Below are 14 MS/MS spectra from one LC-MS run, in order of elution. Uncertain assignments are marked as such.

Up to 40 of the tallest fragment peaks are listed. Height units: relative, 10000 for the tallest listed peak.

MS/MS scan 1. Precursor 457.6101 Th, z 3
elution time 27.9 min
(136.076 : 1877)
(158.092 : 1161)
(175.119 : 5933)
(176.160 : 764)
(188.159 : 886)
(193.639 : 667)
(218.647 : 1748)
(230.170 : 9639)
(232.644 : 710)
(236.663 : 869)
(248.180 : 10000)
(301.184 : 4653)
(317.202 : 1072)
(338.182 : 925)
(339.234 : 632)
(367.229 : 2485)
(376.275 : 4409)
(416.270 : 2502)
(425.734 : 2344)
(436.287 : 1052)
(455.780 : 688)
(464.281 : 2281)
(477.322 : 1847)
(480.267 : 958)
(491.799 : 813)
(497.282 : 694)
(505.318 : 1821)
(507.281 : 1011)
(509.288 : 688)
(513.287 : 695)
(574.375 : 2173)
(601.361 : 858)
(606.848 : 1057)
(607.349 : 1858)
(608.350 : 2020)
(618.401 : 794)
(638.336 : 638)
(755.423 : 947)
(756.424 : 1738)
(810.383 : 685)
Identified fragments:
  376.275 y1 +K(tmt)
  505.318 y2 +E
  618.401 y3 +L
  367.229 b1 +(tmt)-H
  339.234 a1
  230.170 cleaved tag
Call: (tmt)-HRETLEK(tmt) - weak, 60%

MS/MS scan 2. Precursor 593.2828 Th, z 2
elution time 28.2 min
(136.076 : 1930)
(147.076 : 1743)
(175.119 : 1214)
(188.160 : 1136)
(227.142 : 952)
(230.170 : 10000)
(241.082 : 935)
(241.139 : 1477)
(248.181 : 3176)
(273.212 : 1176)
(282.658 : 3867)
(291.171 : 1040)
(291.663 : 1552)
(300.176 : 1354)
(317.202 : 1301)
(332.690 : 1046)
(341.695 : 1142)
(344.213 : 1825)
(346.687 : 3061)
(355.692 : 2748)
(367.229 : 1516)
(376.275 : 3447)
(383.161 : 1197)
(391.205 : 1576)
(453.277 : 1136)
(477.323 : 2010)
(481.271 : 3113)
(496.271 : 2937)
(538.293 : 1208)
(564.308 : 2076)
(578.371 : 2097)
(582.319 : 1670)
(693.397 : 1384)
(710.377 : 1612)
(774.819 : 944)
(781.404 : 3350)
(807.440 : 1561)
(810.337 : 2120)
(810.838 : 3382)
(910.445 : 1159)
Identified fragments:
  147.076 y1 +Q
  367.229 b1 +(tmt)-H
  496.271 b2 +E
  781.404 b5 +LGD
  391.205 b5++
  910.445 b6 +E
  230.170 cleaved tag
Call: (tmt)-HELGDEEQ - moderate, 70%

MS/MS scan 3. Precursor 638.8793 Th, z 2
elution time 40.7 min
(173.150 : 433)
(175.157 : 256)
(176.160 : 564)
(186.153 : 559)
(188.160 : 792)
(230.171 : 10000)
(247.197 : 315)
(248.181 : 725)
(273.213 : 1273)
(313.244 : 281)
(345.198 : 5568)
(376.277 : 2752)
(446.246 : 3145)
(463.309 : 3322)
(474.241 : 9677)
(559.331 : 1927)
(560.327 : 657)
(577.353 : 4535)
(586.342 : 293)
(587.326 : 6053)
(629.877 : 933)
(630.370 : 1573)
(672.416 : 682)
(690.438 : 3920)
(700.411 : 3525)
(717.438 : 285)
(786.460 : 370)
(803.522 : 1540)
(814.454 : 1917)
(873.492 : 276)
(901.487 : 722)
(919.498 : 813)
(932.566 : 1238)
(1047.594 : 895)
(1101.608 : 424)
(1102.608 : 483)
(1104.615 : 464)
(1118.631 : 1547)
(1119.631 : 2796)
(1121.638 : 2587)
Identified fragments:
  376.277 y1 +K(tmt)
  463.309 y2 +S
  577.353 y3 +N
  690.438 y4 +L
  803.522 y5 +I
  932.566 y6 +E
  345.198 b1 +(tmt)-D
  474.241 b2 +E
  587.326 b3 +I
  700.411 b4 +L
  814.454 b5 +N
  901.487 b6 +S
  560.327 y3-NH3
  446.246 a2
  559.331 a3
  672.416 a4
  786.460 a5
  873.492 a6
  629.877 precursor-H2O++
  630.370 precursor-NH3++
  230.171 cleaved tag
Call: (tmt)-DEILNSK(tmt) - strong, 95%
From protein: Short stop, isoform H (shot, A1Z9J3) | Order not shown by the fragments: none

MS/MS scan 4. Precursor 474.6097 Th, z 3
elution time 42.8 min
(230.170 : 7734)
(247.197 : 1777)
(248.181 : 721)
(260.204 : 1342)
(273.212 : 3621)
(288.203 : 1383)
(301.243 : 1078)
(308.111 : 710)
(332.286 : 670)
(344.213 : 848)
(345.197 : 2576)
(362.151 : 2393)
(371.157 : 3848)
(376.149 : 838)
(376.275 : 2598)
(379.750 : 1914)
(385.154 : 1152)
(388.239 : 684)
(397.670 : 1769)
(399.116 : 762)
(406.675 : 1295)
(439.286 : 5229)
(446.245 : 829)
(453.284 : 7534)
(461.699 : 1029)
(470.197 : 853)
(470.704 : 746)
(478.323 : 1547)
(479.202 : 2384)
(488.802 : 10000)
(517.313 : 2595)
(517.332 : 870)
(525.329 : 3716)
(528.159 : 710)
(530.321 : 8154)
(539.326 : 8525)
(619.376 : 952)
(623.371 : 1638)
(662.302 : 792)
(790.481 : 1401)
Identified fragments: no assignments
Call: not identified

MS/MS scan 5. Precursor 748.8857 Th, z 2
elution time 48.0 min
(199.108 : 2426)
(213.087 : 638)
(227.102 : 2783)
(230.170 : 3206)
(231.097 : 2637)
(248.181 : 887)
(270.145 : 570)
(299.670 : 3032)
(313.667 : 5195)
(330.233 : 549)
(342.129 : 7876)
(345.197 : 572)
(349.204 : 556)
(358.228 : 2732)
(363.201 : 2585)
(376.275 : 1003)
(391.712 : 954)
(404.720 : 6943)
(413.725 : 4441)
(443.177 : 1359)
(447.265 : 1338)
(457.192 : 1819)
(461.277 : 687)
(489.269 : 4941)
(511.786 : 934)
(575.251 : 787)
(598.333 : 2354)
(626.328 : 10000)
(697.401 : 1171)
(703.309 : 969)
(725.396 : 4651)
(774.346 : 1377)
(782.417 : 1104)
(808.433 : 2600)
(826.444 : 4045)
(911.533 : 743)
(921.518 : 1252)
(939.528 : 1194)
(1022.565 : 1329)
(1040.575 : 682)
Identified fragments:
  231.097 y2 +DP
  457.192 y4 +PE
  358.228 b1 +(tmt)-Q
  489.269 b2 +M
  626.328 b3 +H
  725.396 b4 +V
  826.444 b5 +T
  413.725 b5++
  939.528 b6 +I
  1040.575 b7 +T
  213.087 y2-H2O
  342.129 y3-H2O
  808.433 b5-H2O
  404.720 b5-H2O++
  921.518 b6-H2O
  1022.565 b7-H2O
  511.786 b7-H2O++
  330.233 a1
  461.277 a2
  598.333 a3
  697.401 a4
  911.533 a6
  199.108 int. TP
  227.102 int. PE
  443.177 int. TPED
  230.170 cleaved tag
Call: (tmt)-QMHVTITPEDP - very strong, 98%
From protein: Serine protease HTRA2, mitochondrial (HtrA2, Q9VFJ3) | Order not shown by the fragments: P8-E9, D10-P11

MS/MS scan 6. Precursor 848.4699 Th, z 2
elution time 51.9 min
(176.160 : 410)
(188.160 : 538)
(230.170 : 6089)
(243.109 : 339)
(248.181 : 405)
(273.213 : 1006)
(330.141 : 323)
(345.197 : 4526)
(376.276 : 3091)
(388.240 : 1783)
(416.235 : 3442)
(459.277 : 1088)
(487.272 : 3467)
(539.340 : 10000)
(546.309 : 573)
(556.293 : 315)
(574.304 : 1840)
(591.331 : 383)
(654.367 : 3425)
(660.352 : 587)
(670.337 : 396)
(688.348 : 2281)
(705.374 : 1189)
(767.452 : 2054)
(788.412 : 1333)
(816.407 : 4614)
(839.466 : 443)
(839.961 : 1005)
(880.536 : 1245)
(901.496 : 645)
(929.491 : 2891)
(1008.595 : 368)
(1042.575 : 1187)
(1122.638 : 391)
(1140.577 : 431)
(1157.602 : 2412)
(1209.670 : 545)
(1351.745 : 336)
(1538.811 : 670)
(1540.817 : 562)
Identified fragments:
  376.276 y1 +K(tmt)
  539.340 y2 +Y
  654.367 y3 +D
  767.452 y4 +I
  880.536 y5 +L
  1008.595 y6 +Q
  1122.638 y7 +N
  1209.670 y8 +S
  1351.745 y10 +AA
  345.197 b1 +(tmt)-D
  416.235 b2 +A
  487.272 b3 +A
  574.304 b4 +S
  688.348 b5 +N
  816.407 b6 +Q
  929.491 b7 +L
  1042.575 b8 +I
  1157.602 b9 +D
  556.293 b4-H2O
  670.337 b5-H2O
  1140.577 b9-NH3
  388.240 a2
  459.277 a3
  546.309 a4
  660.352 a5
  788.412 a6
  901.496 a7
  839.466 precursor-H2O++
  839.961 precursor-NH3++
  243.109 int. NQ
  330.141 int. SNQ
  230.170 cleaved tag
Call: (tmt)-DAASNQLIDYK(tmt) - very strong, 99%
From protein: Catalase (Cat, P17336) | Order not shown by the fragments: none

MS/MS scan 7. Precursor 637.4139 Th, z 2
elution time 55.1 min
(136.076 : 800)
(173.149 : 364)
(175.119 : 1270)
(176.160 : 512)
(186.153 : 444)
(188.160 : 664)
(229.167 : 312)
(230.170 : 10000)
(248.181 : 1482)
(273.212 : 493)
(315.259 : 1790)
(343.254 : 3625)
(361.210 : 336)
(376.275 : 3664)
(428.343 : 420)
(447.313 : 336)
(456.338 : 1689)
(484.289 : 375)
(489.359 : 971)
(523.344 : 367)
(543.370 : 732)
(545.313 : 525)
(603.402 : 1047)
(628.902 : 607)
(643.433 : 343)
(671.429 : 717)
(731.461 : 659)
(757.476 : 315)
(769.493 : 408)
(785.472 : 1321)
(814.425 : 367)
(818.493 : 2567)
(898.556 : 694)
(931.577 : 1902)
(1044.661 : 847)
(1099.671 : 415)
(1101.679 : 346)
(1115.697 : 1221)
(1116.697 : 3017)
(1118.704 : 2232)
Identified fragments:
  376.275 y1 +K(tmt)
  489.359 y2 +L
  603.402 y3 +N
  731.461 y4 +Q
  818.493 y5 +S
  931.577 y6 +I
  343.254 b1 +(tmt)-L
  456.338 b2 +I
  543.370 b3 +S
  671.429 b4 +Q
  785.472 b5 +N
  898.556 b6 +L
  315.259 a1
  428.343 a2
  643.433 a4
  757.476 a5
  628.902 precursor-NH3++
  230.170 cleaved tag
Call: (tmt)-LISQNLK(tmt) - strong, 95%
From protein: LD10135p (A16, Q9VK43) | Order not shown by the fragments: none

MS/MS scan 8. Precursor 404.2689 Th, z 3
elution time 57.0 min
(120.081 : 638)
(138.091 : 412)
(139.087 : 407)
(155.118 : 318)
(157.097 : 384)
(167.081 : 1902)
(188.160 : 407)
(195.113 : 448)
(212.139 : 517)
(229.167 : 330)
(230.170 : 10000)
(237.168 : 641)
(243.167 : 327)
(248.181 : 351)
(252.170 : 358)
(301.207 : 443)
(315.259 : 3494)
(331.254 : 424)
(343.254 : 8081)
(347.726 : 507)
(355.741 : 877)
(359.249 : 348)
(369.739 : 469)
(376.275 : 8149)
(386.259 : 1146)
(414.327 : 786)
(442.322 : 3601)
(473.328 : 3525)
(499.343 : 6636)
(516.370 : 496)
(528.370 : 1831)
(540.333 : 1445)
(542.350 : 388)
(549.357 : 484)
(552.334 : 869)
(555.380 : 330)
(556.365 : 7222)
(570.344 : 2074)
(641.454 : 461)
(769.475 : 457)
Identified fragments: no assignments
Call: not identified

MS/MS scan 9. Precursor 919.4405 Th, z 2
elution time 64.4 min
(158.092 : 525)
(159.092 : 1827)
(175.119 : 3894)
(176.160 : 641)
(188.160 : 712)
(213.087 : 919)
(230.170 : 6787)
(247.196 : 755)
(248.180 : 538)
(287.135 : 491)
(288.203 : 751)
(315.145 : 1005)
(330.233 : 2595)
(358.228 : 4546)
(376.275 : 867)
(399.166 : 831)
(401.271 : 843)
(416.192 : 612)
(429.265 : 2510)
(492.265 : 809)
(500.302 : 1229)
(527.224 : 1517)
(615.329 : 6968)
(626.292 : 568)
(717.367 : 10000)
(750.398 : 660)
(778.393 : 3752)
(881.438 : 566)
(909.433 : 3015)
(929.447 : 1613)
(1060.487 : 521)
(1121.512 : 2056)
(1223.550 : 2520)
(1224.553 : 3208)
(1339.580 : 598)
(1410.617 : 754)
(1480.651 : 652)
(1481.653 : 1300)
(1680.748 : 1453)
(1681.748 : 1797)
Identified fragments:
  175.119 y1 +R
  717.367 y5
  929.447 y7 +PD
  1060.487 y8 +M
  1223.550 y9 +Y
  1480.651 y12 +AAD
  358.228 b1 +(tmt)-Q
  429.265 b2 +A
  500.302 b3 +A
  615.329 b4 +D
  778.393 b5 +Y
  909.433 b6 +M
  1121.512 b8 +PD
  158.092 y1-NH3
  287.135 y2-NH3
  330.233 a1
  401.271 a2
  750.398 a5
  881.438 a6
  213.087 int. PD
  315.145 int. WQ
  399.166 int. PDW
  527.224 int. PDWQ
  626.292 int. PDWQV
  159.092 immonium W
  230.170 cleaved tag
  1224.553 y9 M+1
Call: (tmt)-QAADYMPDWQVER - very strong, 99%
From protein: Coenzyme Q8 (Coq8, Q9VYI6) | Order not shown by the fragments: P7-D8, W9-E12

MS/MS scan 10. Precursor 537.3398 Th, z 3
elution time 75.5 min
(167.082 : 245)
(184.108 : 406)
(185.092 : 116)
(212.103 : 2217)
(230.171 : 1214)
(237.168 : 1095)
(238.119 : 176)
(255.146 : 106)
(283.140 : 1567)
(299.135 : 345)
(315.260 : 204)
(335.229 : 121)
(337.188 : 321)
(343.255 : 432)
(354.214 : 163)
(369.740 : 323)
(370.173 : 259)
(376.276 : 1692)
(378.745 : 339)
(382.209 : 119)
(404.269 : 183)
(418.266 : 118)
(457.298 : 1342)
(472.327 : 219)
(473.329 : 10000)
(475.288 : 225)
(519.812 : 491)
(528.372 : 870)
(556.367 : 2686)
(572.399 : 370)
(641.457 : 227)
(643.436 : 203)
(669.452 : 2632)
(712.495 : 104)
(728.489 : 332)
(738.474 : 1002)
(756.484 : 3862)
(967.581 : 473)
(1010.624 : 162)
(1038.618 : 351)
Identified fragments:
  376.276 y1 +K(tmt)
  473.329 y2 +P
  237.168 y2++
  572.399 y3 +V
  669.452 y4 +P
  335.229 y4++
  1038.618 b6
  519.812 b6++
  1010.624 a6
  230.171 cleaved tag
Call: (tmt)-RHYRVPVPK(tmt) - weak, 60%

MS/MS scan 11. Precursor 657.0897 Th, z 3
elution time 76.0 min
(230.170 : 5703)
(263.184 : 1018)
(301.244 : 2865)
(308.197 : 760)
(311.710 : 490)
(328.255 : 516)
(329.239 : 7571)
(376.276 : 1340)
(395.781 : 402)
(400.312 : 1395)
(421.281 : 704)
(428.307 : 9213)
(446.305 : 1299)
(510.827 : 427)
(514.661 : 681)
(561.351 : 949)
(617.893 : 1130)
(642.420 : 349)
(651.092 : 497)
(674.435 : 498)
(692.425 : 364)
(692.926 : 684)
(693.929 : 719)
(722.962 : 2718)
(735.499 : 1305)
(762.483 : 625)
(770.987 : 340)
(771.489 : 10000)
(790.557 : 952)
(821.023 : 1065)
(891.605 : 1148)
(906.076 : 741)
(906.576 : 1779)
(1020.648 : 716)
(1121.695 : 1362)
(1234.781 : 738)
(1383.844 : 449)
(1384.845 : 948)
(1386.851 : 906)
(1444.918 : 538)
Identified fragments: no assignments
Call: unknown

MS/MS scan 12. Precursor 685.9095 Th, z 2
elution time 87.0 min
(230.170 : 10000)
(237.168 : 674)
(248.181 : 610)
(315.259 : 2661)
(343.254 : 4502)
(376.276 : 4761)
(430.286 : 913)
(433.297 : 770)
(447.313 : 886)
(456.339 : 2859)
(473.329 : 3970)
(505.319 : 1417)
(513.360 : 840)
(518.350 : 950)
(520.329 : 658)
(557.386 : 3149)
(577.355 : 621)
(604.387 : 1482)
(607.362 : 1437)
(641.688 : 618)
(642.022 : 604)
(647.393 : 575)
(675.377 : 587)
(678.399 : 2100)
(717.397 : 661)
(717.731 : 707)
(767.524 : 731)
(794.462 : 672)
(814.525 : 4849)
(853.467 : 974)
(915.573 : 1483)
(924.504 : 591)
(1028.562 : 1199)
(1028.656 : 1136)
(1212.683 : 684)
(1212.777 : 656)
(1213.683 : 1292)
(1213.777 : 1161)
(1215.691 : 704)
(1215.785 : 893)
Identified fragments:
  376.276 y1 +K(tmt)
  447.313 y2 +A
  518.350 y3 +A
  1028.562 y8
  343.254 b1 +(tmt)-L
  430.286 b2 +S
  853.467 b6
  924.504 b7 +A
  315.259 a1
  230.170 cleaved tag
Call: (tmt)-LSHSAQAAK(tmt) - weak, 60% or (tmt)-LIFM(ox)SSAK(tmt) - very weak, 5%
The fragments do not clearly separate these candidates.
Apparently also in the isolation window: (tmt)-LLTPIVEK(tmt), charge 2, m/z 685.95; its peaks: b2 456.339, y2 505.319, b3 557.386, y3 604.387, b5 767.524, y5 814.525, y6 915.573, y7 1028.656

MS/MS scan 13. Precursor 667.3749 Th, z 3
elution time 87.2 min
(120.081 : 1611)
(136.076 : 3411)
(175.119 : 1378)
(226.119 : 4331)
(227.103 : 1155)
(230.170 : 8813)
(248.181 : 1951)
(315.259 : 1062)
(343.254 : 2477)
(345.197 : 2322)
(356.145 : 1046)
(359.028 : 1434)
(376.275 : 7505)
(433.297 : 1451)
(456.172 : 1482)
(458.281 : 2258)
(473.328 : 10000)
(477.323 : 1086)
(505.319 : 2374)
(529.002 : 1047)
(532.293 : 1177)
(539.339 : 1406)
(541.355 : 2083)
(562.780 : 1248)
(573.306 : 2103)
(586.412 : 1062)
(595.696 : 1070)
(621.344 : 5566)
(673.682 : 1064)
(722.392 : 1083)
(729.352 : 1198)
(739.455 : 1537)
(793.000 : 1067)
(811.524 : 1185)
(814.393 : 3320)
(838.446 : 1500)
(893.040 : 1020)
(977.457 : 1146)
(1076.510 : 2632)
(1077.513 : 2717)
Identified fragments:
  376.275 y1 +K(tmt)
  473.328 y2 +P
  586.412 y3 +I
  811.524 y5 +PQ
  345.197 b1 +(tmt)-D
  458.281 b2 +I
  621.344 b3 +Y
  1076.510 b7
  456.172 int. PQDD
  136.076 immonium Y
  230.170 cleaved tag
  1077.513 b7 M+1
Call: (tmt)-DIYPQDDLPQIPK(tmt) - very strong, 98%
From protein: Polycomb protein Sfmbt (Sfmbt, Q9VK33) | Order not shown by the fragments: P4-D7, P9-Q10

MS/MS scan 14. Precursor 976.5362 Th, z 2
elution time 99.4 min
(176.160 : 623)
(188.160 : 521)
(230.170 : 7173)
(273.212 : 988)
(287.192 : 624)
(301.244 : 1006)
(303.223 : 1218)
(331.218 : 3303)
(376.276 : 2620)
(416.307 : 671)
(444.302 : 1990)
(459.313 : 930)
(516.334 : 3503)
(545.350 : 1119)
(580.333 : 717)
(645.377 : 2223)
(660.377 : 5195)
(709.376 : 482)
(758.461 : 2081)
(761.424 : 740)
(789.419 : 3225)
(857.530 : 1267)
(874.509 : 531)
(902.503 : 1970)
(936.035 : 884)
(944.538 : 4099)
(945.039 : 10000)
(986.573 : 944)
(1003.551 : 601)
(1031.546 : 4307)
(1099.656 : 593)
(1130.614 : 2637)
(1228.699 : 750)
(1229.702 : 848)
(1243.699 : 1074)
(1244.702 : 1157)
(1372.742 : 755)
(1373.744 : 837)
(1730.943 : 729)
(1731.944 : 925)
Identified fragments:
  376.276 y1 +K(tmt)
  580.333 y3 +GM(ox)
  709.376 y4 +E
  331.218 b1 +(tmt)-T
  444.302 b2 +L
  545.350 b3 +T
  660.377 b4 +D
  789.419 b5 +E
  902.503 b6 +L
  1031.546 b7 +E
  1130.614 b8 +V
  1243.699 b9 +I
  1372.742 b10 +E
  459.313 y2-CH4SO
  516.334 y3-CH4SO
  645.377 y4-CH4SO
  758.461 y5-CH4SO
  857.530 y6-CH4SO
  986.573 y7-CH4SO
  1099.656 y8-CH4SO
  1228.699 y9-CH4SO
  303.223 a1
  416.307 a2
  761.424 a5
  874.509 a6
  1003.551 a7
  944.538 precursor-CH4SO++
  230.170 cleaved tag
  1229.702 y9-CH4SO M+1
  1244.702 b9 M+1
  1373.744 b10 M+1
Call: (tmt)-TLTDELEVIEGM(ox)K(tmt) - very strong, 99%
From protein: Heat shock protein 60A (Hsp60A, O02649) | Order not shown by the fragments: G11-M12

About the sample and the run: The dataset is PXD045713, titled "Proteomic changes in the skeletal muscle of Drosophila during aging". Derived from Drosophila melanogaster. Sample conditions: run type: fraction series; strain: w1118; material: thorax (skeletal muscle), male; mixed conditions: age 1 week and 8 weeks; fraction: 11. Proteins were digested with trypsin. Run on Orbitrap Fusion, fragmented with HCD.